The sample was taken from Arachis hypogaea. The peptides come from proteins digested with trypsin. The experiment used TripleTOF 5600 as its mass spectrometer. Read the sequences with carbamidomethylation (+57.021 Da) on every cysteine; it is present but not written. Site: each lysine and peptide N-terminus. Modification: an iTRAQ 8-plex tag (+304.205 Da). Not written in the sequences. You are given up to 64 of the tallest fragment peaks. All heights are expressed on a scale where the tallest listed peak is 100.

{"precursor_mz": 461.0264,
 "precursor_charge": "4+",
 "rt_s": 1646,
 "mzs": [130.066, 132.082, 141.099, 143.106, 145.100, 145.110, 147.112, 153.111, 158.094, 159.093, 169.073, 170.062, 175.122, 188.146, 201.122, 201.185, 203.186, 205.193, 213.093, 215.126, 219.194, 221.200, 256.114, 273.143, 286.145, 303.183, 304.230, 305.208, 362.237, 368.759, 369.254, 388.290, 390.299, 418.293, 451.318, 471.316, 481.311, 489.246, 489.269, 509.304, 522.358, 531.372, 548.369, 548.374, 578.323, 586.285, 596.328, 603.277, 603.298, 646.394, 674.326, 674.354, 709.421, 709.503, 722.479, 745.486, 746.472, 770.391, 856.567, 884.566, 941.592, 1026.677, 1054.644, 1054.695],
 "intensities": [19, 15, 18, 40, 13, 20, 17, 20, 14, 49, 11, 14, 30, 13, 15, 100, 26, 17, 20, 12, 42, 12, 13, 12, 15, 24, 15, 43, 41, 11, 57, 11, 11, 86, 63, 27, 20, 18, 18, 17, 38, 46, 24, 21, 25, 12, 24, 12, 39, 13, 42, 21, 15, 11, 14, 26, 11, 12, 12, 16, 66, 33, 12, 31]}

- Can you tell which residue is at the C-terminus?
  Arginine [R].

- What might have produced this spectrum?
  KFGLLANWQR - almost certain

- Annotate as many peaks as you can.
  y1-NH3 158.094, Imm-W 159.093, y1 175.122, y2-NH3 286.145, y2 303.183, intact tag 305.208, b1++ 369.254, y3 489.246, y4 603.298, y5 674.326, a1 709.503, y6-NH3 770.391, a2 856.567, b2 884.566, b3 941.592, b4 1054.695